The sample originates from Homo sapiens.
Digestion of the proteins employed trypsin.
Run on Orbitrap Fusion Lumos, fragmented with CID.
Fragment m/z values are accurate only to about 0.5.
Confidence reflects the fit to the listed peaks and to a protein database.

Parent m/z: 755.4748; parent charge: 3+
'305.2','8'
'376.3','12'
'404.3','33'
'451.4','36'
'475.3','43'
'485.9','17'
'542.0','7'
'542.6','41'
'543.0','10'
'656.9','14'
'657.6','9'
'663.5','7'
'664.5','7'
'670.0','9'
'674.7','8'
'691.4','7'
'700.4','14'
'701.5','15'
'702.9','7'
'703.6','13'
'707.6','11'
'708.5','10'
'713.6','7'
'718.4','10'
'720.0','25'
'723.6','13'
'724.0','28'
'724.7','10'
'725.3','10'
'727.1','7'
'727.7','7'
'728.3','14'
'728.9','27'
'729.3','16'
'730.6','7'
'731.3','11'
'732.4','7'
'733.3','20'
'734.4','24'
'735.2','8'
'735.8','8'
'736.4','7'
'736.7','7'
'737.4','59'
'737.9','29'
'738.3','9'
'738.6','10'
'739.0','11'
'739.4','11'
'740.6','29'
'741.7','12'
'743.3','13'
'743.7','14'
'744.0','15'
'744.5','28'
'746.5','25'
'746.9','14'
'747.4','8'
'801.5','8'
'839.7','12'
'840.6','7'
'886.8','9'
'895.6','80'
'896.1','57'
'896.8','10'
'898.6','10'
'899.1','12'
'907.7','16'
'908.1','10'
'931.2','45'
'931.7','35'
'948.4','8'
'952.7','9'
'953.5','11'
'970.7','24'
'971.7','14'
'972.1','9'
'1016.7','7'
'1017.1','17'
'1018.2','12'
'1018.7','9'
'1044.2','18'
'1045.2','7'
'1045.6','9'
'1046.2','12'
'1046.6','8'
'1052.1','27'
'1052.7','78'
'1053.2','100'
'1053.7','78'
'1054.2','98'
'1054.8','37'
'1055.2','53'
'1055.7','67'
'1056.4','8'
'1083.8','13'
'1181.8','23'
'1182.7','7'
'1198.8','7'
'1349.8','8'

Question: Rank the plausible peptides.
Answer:
#1 (tmtpro)-VAPPAVLNDISK(tmtpro)K(tmtpro)	near certain, 99%

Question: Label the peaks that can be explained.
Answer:
895.6  y11++
931.2  y12++
475.3  b2
542.6  y4++
451.4  y1
404.3  b1
740.6  b5
970.7  y3
1181.8  b9 or y5-NH3
485.9  y3++
907.7  b12++
971.7  y3 13C
656.9  y6++
1083.8  y4
839.7  b6
376.3  a1
741.7  b5 13C
952.7  b7
840.6  b6 13C
713.6  y7++
1198.8  y5
691.4  b11++

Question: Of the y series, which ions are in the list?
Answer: y1, y3, y4, y5, y6, y7, y11 and y12.